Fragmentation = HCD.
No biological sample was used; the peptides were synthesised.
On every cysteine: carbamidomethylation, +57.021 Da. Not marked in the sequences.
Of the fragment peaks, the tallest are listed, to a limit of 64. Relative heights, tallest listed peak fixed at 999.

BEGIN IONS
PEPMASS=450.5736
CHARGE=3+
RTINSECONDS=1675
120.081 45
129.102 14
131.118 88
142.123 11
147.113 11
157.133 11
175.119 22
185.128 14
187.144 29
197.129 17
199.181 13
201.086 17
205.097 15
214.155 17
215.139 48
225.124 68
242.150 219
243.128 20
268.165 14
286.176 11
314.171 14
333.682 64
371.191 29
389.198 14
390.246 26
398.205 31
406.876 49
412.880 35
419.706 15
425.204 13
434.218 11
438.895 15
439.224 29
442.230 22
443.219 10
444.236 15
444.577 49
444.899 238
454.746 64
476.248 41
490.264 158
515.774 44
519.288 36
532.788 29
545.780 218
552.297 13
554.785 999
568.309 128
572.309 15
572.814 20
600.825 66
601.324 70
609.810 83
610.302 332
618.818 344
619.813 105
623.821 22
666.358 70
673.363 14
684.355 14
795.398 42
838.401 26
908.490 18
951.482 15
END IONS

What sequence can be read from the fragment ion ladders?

The precursor has m/z 450.5736 and charge 3+, which gives a neutral mass of 1348.699 Da.

y series from the C-terminal end, starting value H2O + H+ (19.018):
y1 175.119: +156.101 = R
y3 390.246: +215.127 = a mass that would fit K + S
y4 519.288: +129.042 = E
y5 666.358: +147.070 = F
y6 795.398: +129.040 = E
y7 908.490: +113.092 = L/I
What is left from the last y ion to MH+: 441.22 = a gap, not read here

b ions: N-terminus first, starting mass one proton (1.007):
b2 242.150: +241.143 = a mass that would fit L/I + Q
b3 371.191: +129.041 = E
b4 442.230: +71.039 = A
b6 684.355: +242.125 = a mass that would fit E + L/I, or K + N

Reading, N- to C-terminus: [241.143 Da]EALEFE[215.127 Da]R (unresolved stretches are given as masses). Read L as L or I.

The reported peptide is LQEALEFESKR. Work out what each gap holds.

241.143 Da is LQ, whose residues add up to 241.143.
215.127 Da is SK, whose residues add up to 215.127.
Total: 1348.699 Da calculated, 1348.699 Da from the precursor.

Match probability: 0.99
Fragment ions: Imm-F (120.08) | AL-CO internal (157.13) | y1 (175.12) | AL internal (185.13) | EA internal (201.09) | a2 (214.16) | b2-NH3 (225.12) | b2 (242.15) | EAL internal (314.17) | y5²⁺ (333.68) | b3 (371.19) | y6-H2O²⁺ (389.20) | y3 (390.25) | y6²⁺ (398.21) | y10³⁺ (412.88) | b4-NH3 (425.20) | b4 (442.23) | p-NH3³⁺ (444.90) | y7²⁺ (454.75) | y8²⁺ (490.26) | y4 (519.29) | y9-H2O²⁺ (545.78) | y9²⁺ (554.79) | y10-H2O²⁺ (609.81) | y10-NH3²⁺ (610.30) | y10²⁺ (618.82) | y5 (666.36) | b6 (684.36) | y6 (795.40) | y7 (908.49)